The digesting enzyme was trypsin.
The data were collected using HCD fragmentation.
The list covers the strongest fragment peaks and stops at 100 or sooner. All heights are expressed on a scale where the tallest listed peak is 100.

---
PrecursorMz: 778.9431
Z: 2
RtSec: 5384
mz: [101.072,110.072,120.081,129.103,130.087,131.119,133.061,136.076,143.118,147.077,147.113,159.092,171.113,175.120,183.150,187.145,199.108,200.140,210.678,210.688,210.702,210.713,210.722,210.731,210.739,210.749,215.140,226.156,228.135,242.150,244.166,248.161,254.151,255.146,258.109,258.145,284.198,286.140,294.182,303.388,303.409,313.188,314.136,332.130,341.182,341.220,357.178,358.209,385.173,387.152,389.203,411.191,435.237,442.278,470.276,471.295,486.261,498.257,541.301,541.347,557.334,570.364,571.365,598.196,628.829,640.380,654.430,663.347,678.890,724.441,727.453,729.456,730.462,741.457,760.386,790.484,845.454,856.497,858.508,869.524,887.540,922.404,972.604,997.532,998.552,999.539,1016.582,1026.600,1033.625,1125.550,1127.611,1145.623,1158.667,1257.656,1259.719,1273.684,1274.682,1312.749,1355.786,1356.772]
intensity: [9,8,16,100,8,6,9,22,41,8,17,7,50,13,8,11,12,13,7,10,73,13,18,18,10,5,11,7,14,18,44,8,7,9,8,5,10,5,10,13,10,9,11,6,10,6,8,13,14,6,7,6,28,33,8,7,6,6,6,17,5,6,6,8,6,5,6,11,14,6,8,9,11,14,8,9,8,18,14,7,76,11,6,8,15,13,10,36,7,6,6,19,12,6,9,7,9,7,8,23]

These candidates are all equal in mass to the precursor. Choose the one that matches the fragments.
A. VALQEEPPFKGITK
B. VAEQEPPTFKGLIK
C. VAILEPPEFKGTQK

The peptide is VALQEEPPFKGITK (A). b and y ions with a match: 10 for A, 2 for B and 4 for C.

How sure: 0.99
Peak assignments:
ion	m/z
y1	147.113
y2	248.161
y7	790.484
y8	887.540
y9	1016.582
y10	1145.623
y11	1273.684
b2	171.113
b3	284.198
b5	541.301
y1-H2O	129.103
y1-NH3	130.087
y8-H2O	869.524
y10-H2O	1127.611
y11-NH3^2+	628.829
a2	143.118
int. ALQ	313.188
int. QEE	387.152
int. PPFK	470.276
int. PPFKGI	640.380
imm(Q)	101.072
imm(F)	120.081
y11 M+1	1274.682